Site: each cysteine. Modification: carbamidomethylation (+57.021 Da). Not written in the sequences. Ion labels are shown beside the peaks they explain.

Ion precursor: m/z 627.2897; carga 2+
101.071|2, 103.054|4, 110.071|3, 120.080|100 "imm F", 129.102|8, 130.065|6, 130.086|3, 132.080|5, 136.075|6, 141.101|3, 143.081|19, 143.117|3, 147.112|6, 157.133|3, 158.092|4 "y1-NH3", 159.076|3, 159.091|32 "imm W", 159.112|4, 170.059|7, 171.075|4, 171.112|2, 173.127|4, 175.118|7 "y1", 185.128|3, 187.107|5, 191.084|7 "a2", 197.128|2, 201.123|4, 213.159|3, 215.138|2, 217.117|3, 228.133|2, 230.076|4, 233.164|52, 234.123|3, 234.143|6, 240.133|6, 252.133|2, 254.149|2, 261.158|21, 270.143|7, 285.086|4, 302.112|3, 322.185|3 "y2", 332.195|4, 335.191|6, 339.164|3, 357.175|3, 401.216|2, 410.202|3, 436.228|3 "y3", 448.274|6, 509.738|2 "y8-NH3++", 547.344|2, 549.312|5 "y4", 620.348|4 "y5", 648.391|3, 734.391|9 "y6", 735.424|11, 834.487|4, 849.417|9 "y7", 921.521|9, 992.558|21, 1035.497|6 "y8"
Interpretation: SMWDNALNFR
Confidence in the match: 0.99
Formula: C55H80N16O16S
Calculated mass: 1252.5659 Da
Error: -0.8 ppm
Intensity explained: 38%
Backbone bonds with an ion: 8 of 9
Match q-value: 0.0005
Protein match: Bm12956 (Bm12956, A0A0K0IWE1)
Residues: 97-106
Taxon: Brugia malayi
Apparently also in the isolation window: FLASVSTVLTSK, 2+, precursor 626.86. Ions: y1 147.112, y2 234.143, b2 261.158, b3 332.195, y3 335.191, y4 448.274, y5 547.344, y6 648.391, y7 735.424, y8 834.487, y9 921.521, y10 992.558

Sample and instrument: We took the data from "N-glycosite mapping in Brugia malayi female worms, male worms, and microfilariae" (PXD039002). This one is from Brugia malayi. Sample conditions: material: microfilariae; time: microfilariae; treatment: PNGase F deglycosylation in 18O water; extract: total tryptic peptides (no enrichment). The peptides come from proteins digested with trypsin. MS2 spectra: HCD, acquired on Q Exactive.